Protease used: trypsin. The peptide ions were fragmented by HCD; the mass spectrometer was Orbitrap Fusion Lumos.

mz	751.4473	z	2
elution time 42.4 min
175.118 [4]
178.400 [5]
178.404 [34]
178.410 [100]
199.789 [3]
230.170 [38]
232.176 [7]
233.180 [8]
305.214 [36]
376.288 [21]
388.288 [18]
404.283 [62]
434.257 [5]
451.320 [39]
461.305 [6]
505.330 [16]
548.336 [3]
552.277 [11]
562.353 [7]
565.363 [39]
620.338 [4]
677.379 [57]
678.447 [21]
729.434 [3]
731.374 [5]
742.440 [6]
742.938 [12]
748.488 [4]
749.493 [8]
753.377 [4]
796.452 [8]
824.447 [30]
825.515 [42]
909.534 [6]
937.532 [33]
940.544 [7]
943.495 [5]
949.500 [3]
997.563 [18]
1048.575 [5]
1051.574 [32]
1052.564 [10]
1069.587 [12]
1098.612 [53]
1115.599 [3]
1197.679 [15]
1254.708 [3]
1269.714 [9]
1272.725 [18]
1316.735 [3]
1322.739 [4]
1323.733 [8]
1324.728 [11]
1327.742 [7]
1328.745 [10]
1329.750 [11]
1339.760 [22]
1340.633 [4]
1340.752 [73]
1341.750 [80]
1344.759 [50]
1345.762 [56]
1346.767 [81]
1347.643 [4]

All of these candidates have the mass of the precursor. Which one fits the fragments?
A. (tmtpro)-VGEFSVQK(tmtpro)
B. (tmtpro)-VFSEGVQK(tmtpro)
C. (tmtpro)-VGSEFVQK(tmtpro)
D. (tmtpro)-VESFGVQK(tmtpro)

Result: C, (tmtpro)-VGSEFVQK(tmtpro).

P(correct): 98%
Marked peaks:
y1: 451.32
y3: 678.45
y4: 825.52
y7: 1098.61
b1: 404.28
b2: 461.31
b3: 548.34
b4: 677.38
b5: 824.45
b7: 1051.57
y2-NH3: 562.35
y5-NH3: 937.53
a1: 376.29
a5: 796.45
prec-H2O^2: 742.44
prec-NH3^2: 742.94
cleaved tag: 305.21